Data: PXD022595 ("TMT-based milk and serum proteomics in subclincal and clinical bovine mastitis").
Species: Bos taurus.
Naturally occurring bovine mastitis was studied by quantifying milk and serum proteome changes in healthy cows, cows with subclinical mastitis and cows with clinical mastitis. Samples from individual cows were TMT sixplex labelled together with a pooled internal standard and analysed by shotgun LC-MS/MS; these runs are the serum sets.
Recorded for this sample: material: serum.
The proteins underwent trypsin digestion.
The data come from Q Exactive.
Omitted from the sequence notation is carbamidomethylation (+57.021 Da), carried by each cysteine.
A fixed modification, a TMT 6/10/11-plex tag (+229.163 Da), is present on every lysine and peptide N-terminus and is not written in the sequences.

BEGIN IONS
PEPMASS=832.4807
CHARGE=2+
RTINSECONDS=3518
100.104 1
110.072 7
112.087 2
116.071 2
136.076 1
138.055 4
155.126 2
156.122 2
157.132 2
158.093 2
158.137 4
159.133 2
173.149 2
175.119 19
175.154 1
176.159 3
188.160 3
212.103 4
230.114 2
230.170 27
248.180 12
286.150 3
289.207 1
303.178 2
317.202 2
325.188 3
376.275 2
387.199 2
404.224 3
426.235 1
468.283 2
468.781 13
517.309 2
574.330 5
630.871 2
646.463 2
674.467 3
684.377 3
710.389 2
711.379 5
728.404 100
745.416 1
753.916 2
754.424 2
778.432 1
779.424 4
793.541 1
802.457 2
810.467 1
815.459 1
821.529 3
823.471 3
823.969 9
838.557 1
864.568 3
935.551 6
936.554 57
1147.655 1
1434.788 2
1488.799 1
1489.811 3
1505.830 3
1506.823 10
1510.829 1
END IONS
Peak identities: imm R-NH3 (112.087), y1-NH3 (158.093), y1 (175.119), internal PN (212.103), internal TQ (230.114), intact tag (230.170), y2-NH3 (286.150), a1 (289.207), y2 (303.178), b1 (317.202), internal PNL (325.188), y3-NH3 (387.199), y3 (404.224), internal PNLT (426.235), y4 (517.309), b6++ (574.330), b7++ (630.871), a2 (646.463), b2 (674.467), y6-H2O (710.389), y6-NH3 (711.379), y6 (728.404), a3 (793.541), b3 (821.529), parent-H2O++ (823.471), parent-NH3++ (823.969), b4 (936.554), b6 (1147.655)
Interpretation: SKFDPNLTQR
Confidence: high, 99%
PTMs: only the fixed ones | Molecular formula: C68[13C]8H124N18[15N]2O21 | Monoisotopic mass: 1662.9459 Da | Explained intensity: 70% | Bond coverage: 8 of 9 | Protein match: Alpha-2-antiplasmin (SERPINF2, P28800) | Position in protein: 244-253 | Taxon: Bos taurus | Measured neutral mass: 1662.947 Da | Residues the ladder does not order: P5-N6